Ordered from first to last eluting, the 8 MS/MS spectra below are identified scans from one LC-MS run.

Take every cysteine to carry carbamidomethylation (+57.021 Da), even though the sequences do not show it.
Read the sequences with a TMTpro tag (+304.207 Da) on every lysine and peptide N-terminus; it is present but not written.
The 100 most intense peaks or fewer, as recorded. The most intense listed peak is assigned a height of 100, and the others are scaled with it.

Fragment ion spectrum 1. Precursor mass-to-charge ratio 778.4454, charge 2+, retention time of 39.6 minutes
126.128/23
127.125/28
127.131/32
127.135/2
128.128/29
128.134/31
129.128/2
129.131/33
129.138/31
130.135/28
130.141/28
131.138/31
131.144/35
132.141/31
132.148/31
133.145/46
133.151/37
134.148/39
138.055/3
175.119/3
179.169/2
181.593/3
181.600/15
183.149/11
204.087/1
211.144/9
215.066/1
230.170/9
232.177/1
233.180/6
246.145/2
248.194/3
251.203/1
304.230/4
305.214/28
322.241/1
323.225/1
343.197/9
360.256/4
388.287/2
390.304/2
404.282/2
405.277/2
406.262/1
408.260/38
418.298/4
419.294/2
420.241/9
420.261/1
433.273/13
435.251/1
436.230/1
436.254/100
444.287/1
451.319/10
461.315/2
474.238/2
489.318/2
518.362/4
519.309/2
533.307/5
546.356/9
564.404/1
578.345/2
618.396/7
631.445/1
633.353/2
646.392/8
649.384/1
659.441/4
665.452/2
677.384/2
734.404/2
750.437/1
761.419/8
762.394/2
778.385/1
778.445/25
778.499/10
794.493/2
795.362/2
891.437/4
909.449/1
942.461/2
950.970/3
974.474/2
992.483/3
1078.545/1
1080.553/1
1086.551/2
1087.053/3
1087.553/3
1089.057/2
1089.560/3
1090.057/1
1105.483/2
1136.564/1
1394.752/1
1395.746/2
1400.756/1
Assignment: DVNEETIK
Match confidence: highly likely, 90%
Other possibilities: none found
What each peak is: reporter at 126.128, reporter at 127.125, reporter at 127.131, reporter at 127.135, reporter at 128.128, reporter at 128.134, reporter at 129.128, reporter at 129.131, reporter at 129.138, reporter at 130.135, reporter at 130.141, reporter at 131.138, reporter at 131.144, reporter at 132.141, reporter at 132.148, reporter at 133.145, reporter at 133.151, reporter at 134.148, cleaved tag at 305.214, b1 at 420.241, y1 at 451.319, b2 at 519.309, y2 at 564.404, b3 at 633.353, y3 at 665.452, a4 at 734.404, b4 at 762.394, precursor^2 at 778.445, y4 at 794.493, b5 at 891.437, b6-18 at 974.474, b6 at 992.483

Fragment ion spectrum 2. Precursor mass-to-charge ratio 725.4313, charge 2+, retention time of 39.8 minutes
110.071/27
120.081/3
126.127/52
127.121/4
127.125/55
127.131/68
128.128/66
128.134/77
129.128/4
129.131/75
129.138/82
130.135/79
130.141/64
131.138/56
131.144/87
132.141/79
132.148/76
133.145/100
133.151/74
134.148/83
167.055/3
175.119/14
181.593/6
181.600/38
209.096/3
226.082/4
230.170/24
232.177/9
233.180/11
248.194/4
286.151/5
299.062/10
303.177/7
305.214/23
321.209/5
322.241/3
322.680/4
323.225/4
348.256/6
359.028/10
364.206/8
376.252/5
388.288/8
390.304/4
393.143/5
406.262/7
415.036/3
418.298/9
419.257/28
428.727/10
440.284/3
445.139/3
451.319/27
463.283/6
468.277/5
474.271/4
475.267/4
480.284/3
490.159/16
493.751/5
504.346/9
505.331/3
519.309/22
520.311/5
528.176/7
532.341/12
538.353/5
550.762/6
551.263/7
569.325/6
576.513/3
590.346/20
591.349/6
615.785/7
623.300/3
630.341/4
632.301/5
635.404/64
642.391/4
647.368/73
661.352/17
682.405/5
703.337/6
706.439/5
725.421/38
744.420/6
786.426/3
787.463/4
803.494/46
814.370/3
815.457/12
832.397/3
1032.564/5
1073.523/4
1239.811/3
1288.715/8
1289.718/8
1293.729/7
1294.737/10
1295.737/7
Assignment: NLDPAPSK
Match confidence: almost certain, 99%
Other possibilities: none found
What each peak is: reporter at 126.127, reporter at 127.121, reporter at 127.125, reporter at 127.131, reporter at 128.128, reporter at 128.134, reporter at 129.128, reporter at 129.131, reporter at 129.138, reporter at 130.135, reporter at 130.141, reporter at 131.138, reporter at 131.144, reporter at 132.141, reporter at 132.148, reporter at 133.145, reporter at 133.151, reporter at 134.148, cleaved tag at 305.214, b1 at 419.257, y1 at 451.319, a2 at 504.346, b2 at 532.341, y2 at 538.353, b3-17 at 630.341, y3 at 635.404, b3 at 647.368, y4 at 706.439, b4 at 744.420, a5 at 787.463, y5 at 803.494, b5 at 815.457

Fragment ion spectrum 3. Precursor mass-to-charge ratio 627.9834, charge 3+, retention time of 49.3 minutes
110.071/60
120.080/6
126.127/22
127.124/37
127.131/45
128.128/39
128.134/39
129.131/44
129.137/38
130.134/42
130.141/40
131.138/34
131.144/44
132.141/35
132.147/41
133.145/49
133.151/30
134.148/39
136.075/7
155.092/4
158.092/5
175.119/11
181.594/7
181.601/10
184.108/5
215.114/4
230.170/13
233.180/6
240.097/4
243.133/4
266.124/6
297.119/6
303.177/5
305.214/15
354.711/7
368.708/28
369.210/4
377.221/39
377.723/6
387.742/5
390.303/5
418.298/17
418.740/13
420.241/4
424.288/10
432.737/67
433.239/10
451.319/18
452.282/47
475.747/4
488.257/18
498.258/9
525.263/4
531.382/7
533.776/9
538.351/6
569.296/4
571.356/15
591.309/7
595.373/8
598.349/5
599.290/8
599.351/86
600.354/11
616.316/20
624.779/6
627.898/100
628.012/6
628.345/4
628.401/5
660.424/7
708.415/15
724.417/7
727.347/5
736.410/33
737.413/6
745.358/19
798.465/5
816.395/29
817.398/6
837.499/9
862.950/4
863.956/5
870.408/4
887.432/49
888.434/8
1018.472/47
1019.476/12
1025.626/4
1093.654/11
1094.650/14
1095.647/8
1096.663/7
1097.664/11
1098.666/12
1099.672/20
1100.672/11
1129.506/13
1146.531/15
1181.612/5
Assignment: FFHQMAAEQGQAGR
Match confidence: almost certain, 99%
Other possibilities: none found
What each peak is: imm(H) at 110.071, imm(F) at 120.080, reporter at 126.127, reporter at 127.124, reporter at 127.131, reporter at 128.128, reporter at 128.134, reporter at 129.131, reporter at 129.137, reporter at 130.134, reporter at 130.141, reporter at 131.138, reporter at 131.144, reporter at 132.141, reporter at 132.147, reporter at 133.145, reporter at 133.151, reporter at 134.148, y1-17 at 158.092, y1 at 175.119, y2-17 at 215.114, int. HQ at 266.124, y3 at 303.177, cleaved tag at 305.214, b3^2 at 368.708, b3^2 M+1 at 369.210, a1 at 424.288, b4^2 at 432.737, b4^2 M+1 at 433.239, b1 at 452.282, y5 at 488.257, b5^2 at 498.258, b6-17^2 at 525.263, b6^2 at 533.776, b7^2 at 569.296, a2 at 571.356, y6-17 at 599.290, b2 at 599.351, b2 M+1 at 600.354, y6 at 616.316, a3 at 708.415, y7-18 at 727.347, b3 at 736.410, b3 M+1 at 737.413, y7 at 745.358, y8 at 816.395, y8 M+1 at 817.398, y9-17 at 870.408, y9 at 887.432, y9 M+1 at 888.434, y10 at 1018.472, y10 M+1 at 1019.476, y11-17 at 1129.506, y11 at 1146.531

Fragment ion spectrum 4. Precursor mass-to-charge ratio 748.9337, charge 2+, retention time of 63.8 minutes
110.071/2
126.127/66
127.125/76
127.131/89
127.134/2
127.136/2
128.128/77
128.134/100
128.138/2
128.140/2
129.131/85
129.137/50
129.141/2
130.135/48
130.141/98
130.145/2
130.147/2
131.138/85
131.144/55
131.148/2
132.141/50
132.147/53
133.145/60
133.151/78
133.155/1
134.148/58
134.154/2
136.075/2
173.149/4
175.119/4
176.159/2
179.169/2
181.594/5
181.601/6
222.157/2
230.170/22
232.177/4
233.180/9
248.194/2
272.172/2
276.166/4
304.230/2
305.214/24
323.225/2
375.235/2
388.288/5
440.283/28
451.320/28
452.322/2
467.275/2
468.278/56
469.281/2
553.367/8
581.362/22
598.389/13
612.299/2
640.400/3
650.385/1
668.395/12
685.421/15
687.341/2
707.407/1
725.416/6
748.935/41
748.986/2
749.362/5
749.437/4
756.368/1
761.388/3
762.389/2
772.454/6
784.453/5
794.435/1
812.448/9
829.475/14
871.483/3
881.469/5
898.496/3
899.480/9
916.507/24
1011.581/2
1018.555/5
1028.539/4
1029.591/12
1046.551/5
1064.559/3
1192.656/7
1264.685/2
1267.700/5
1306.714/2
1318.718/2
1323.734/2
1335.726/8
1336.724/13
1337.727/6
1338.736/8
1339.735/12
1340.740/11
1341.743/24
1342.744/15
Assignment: YISGSSFK
Match confidence: almost certain, 99%
Other possibilities: none found
What each peak is: reporter at 126.127, reporter at 127.125, reporter at 127.131, reporter at 127.134, reporter at 127.136, reporter at 128.128, reporter at 128.134, reporter at 128.138, reporter at 128.140, reporter at 129.131, reporter at 129.137, reporter at 129.141, reporter at 130.135, reporter at 130.141, reporter at 130.145, reporter at 130.147, reporter at 131.138, reporter at 131.144, reporter at 131.148, reporter at 132.141, reporter at 132.147, reporter at 133.145, reporter at 133.151, reporter at 133.155, reporter at 134.148, reporter at 134.154, imm(Y) at 136.075, cleaved tag at 305.214, a1 at 440.283, y1 at 451.320, y1 M+1 at 452.322, b1 at 468.278, b1 M+1 at 469.281, a2 at 553.367, b2 at 581.362, y2 at 598.389, a3 at 640.400, b3-18 at 650.385, b3 at 668.395, y3 at 685.421, b4-18 at 707.407, b4 at 725.416, precursor^2 at 748.935, precursor^2 M+1 at 749.437, y4 at 772.454, a5 at 784.453, b5-18 at 794.435, b5 at 812.448, y5 at 829.475, a6 at 871.483, b6-18 at 881.469, y6-18 at 898.496, b6 at 899.480, y6 at 916.507, y7-18 at 1011.581, a7 at 1018.555, b7-18 at 1028.539, y7 at 1029.591, b7 at 1046.551

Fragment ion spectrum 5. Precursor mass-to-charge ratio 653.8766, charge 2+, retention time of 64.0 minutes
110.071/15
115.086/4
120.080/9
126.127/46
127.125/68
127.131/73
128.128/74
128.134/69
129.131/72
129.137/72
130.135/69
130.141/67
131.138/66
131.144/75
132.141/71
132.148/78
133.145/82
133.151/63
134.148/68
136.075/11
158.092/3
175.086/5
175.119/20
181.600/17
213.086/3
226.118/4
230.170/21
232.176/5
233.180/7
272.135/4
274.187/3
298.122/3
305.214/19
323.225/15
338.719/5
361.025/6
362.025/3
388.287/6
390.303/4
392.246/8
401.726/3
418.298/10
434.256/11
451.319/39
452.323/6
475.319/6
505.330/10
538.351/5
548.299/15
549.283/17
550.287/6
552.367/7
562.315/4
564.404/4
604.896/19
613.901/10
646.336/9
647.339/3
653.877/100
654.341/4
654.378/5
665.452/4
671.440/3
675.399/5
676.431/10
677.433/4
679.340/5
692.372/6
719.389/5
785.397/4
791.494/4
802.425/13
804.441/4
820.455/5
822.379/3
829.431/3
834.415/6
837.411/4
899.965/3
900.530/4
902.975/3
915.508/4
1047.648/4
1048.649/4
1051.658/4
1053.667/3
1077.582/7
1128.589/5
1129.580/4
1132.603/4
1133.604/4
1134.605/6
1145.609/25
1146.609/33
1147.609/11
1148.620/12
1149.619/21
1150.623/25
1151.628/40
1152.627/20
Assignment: SLPMSVVNR
Match confidence: highly likely, 90%
Other possibilities: none found
What each peak is: reporter at 126.127, reporter at 127.125, reporter at 127.131, reporter at 128.128, reporter at 128.134, reporter at 129.131, reporter at 129.137, reporter at 130.135, reporter at 130.141, reporter at 131.138, reporter at 131.144, reporter at 132.141, reporter at 132.148, reporter at 133.145, reporter at 133.151, reporter at 134.148, y1-17 at 158.092, y1 at 175.119, y2-17 at 272.135, cleaved tag at 305.214, b1 at 392.246, b2 at 505.330, precursor^2 at 653.877, precursor^2 M+1 at 654.378, y7-17 at 785.397, y7 at 802.425, b5 at 820.455, y8 at 915.508

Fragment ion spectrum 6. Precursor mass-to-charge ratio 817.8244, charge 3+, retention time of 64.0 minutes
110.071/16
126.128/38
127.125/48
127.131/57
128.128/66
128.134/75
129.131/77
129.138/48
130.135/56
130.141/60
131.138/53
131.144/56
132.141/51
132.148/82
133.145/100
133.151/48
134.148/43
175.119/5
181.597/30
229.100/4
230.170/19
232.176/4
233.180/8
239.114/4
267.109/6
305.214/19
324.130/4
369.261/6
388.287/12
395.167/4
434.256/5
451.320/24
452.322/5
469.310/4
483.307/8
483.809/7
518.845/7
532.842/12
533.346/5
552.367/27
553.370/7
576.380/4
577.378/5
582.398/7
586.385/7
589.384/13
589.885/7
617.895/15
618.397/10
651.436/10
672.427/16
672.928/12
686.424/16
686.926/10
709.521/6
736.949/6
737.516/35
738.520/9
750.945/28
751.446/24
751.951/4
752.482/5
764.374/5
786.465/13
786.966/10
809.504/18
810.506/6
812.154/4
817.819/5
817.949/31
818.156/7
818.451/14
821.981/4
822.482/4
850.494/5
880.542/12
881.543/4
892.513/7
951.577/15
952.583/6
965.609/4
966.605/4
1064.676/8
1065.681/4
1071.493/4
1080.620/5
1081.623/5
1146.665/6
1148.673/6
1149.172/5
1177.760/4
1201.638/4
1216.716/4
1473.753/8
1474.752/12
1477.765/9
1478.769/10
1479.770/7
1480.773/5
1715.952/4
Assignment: KPMVLGHEAAGTVTK
Match confidence: almost certain, 99%
Other possibilities: none found
What each peak is: imm(H) at 110.071, reporter at 126.128, reporter at 127.125, reporter at 127.131, reporter at 128.128, reporter at 128.134, reporter at 129.131, reporter at 129.138, reporter at 130.135, reporter at 130.141, reporter at 131.138, reporter at 131.144, reporter at 132.141, reporter at 132.148, reporter at 133.145, reporter at 133.151, reporter at 134.148, int. PM at 229.100, int. HE-28 at 239.114, int. HE at 267.109, cleaved tag at 305.214, int. GHE at 324.130, b1^2 at 369.261, int. GHEA at 395.167, y1 at 451.320, y1 M+1 at 452.322, b3^2 at 483.307, b3^2 M+1 at 483.809, b4^2 at 532.842, b4^2 M+1 at 533.346, y2 at 552.367, y2 M+1 at 553.370, b5^2 at 589.384, b5^2 M+1 at 589.885, b6^2 at 617.895, b6^2 M+1 at 618.397, y3 at 651.436, b7^2 at 686.424, b7^2 M+1 at 686.926, a1 at 709.521, b1 at 737.516, b1 M+1 at 738.520, b8^2 at 750.945, b8^2 M+1 at 751.446, b8^2 M+2 at 751.951, y4 at 752.482, b9^2 at 786.465, b9^2 M+1 at 786.966, y5 at 809.504, y5 M+1 at 810.506, precursor-17^3 at 812.154, precursor^3 at 817.819, precursor^3 M+1 at 818.156, b10^2 at 821.981, b10^2 M+1 at 822.482, b11^2 at 850.494, y6 at 880.542, y6 M+1 at 881.543, y7 at 951.577, y7 M+1 at 952.583, b3 at 965.609, b3 M+1 at 966.605, b4 at 1064.676, b4 M+1 at 1065.681, y8 at 1080.620, y8 M+1 at 1081.623, b5 at 1177.760

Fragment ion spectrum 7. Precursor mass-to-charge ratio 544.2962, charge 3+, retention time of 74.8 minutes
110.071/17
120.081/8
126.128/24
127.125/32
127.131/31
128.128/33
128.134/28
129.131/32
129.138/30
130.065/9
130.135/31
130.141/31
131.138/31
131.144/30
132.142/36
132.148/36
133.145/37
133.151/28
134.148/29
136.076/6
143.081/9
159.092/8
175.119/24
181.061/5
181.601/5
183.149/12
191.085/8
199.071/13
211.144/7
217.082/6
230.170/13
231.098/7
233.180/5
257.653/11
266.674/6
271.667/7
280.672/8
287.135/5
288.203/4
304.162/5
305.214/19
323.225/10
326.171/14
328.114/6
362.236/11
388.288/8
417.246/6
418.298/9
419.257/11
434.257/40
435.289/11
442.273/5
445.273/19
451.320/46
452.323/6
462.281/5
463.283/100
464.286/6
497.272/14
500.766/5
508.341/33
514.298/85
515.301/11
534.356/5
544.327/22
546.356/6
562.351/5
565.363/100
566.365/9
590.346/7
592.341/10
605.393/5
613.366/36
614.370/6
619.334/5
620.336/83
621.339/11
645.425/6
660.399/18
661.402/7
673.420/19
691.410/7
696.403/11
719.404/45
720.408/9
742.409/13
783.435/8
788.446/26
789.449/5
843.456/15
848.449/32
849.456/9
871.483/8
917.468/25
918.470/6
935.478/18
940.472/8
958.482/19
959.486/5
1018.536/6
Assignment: EWVESMGGK
Match confidence: almost certain, 99%
Other possibilities: none found
What each peak is: reporter at 126.128, reporter at 127.125, reporter at 127.131, reporter at 128.128, reporter at 128.134, reporter at 129.131, reporter at 129.138, reporter at 130.135, reporter at 130.141, reporter at 131.138, reporter at 131.144, reporter at 132.142, reporter at 132.148, reporter at 133.145, reporter at 133.151, reporter at 134.148, imm(W) at 159.092, cleaved tag at 305.214, b1 at 434.257, y1 at 451.320, y1 M+1 at 452.323, y7-18^2 at 497.272, y2 at 508.341, y3 at 565.363, y3 M+1 at 566.365, a2 at 592.341, b2 at 620.336, b2 M+1 at 621.339, a3 at 691.410, y4 at 696.403, b3 at 719.404, b3 M+1 at 720.408, y5 at 783.435, b4 at 848.449, b4 M+1 at 849.456, b5-18 at 917.468, b5-18 M+1 at 918.470, b5 at 935.478
Likely also present: GTPLDTEVPLER, charge 3, m/z 544.30; its peaks: y1 at 175.119, y2 at 304.162, y3 at 417.246, b2 at 463.283, y4 at 514.298, y5 at 613.366, b4 at 673.420, y6 at 742.409, b5 at 788.446, y7 at 843.456, y8 at 958.482, b7 at 1018.536

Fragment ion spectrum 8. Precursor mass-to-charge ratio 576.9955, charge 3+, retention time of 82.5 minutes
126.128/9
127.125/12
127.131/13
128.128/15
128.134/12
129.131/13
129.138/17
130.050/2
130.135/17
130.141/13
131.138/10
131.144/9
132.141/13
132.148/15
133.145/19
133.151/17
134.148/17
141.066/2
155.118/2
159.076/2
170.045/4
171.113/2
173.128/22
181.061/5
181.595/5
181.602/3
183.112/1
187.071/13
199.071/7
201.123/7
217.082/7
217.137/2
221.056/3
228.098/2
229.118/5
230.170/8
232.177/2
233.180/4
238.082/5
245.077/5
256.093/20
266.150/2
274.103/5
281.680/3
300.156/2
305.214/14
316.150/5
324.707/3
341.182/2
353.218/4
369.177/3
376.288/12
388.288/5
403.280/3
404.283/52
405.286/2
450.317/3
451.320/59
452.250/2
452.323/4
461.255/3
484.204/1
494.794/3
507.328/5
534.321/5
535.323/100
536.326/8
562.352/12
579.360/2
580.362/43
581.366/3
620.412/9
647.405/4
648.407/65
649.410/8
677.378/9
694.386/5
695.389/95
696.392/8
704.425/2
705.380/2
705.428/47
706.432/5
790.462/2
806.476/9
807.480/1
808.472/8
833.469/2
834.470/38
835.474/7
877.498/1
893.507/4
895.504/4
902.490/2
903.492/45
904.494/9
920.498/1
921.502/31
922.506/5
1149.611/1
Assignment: VMIGESIDEK
Match confidence: almost certain, 99%
Other possibilities: none found
What each peak is: reporter at 126.128, reporter at 127.125, reporter at 127.131, reporter at 128.128, reporter at 128.134, reporter at 129.131, reporter at 129.138, reporter at 130.135, reporter at 130.141, reporter at 131.138, reporter at 131.144, reporter at 132.141, reporter at 132.148, reporter at 133.145, reporter at 133.151, reporter at 134.148, int. GE-28 at 159.076, int. IG at 171.113, int. SI-28 at 173.128, int. SI-18 at 183.112, int. GE at 187.071, int. ES-18 at 199.071, int. SI at 201.123, int. ES at 217.082, int. ID at 229.118, int. DE at 245.077, int. GES-18 at 256.093, int. GES at 274.103, y2-18^2 at 281.680, int. IGE at 300.156, cleaved tag at 305.214, int. SID at 316.150, a1 at 376.288, b1 at 404.283, b1 M+1 at 405.286, y1 at 451.320, y1 M+1 at 452.323, a2 at 507.328, b2 at 535.323, b2 M+1 at 536.326, y2-18 at 562.352, y2 at 580.362, y2 M+1 at 581.366, a3 at 620.412, b3 at 648.407, b3 M+1 at 649.410, y3-18 at 677.378, y3 at 695.389, y3 M+1 at 696.392, b4 at 705.428, b4 M+1 at 706.432, y4-18 at 790.462, a5 at 806.476, a5 M+1 at 807.480, y4 at 808.472, b5 at 834.470, b5 M+1 at 835.474, y5-18 at 877.498, a6 at 893.507, y5 at 895.504, b6-18 at 903.492, b6-18 M+1 at 904.494, b6 at 921.502, b6 M+1 at 922.506, b8 at 1149.611

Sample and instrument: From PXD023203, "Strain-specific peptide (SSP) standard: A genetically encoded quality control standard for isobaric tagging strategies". The sample is from Mus musculus. A TMTpro 16-plex reference sample built from liver proteomes of eight genetically divergent mouse strains serves as a standard to measure reporter-ion interference, using peptides carrying strain-specific missense variants. The same mixed standard was injected in triplicate with three acquisition methods (high-resolution MS2, SPS-MS3, real-time-search MS3), each with and without FAIMS ion mobility. Sample details: material: liver; mixed channels: liver from 8 mouse strains (129S1/SvImJ, A/J, C57BL/6J, CAST/EiJ, NOD/ShiLtJ, NZO/HlLtJ, PWK/PhJ, WSB/EiJ). The protein sample was treated with trypsin for digestion. The measurements used Orbitrap Eclipse as the mass spectrometer and HCD for fragmentation.